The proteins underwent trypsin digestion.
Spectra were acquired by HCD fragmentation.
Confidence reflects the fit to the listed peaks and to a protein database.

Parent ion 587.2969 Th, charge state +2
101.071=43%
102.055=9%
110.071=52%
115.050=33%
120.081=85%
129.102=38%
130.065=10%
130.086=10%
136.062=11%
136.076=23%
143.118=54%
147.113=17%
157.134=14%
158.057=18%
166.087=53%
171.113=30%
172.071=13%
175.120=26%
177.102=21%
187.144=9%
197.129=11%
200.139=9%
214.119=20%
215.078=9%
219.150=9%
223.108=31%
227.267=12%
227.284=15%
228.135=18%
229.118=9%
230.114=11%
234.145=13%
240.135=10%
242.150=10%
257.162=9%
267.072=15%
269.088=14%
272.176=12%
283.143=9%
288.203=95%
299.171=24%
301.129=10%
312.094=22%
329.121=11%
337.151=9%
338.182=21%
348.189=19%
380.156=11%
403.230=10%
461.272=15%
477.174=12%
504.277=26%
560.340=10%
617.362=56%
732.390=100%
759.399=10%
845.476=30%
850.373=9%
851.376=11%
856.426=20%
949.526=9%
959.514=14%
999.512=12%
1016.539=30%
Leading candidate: (carb)-NGNIDLTDLR 0.85
Formula: C47H80N16O19
Theoretical neutral mass: 1172.5786 Da
Precursor mass error: +0.6 ppm
Share of listed intensity explained: 33%
Bonds covered: 9 of 9
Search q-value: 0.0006
Observed mass: 1172.579 Da
Fragment ions: 175.120 (y1), 288.203 (y2), 403.230 (y3), 504.277 (y4), 617.362 (y5), 732.390 (y6), 845.476 (y7), 959.514 (y8), 1016.539 (y9), 158.057 (b1), 215.078 (b2), 329.121 (b3), 999.512 (y9-NH3), 312.094 (b3-NH3), 301.129 (a3)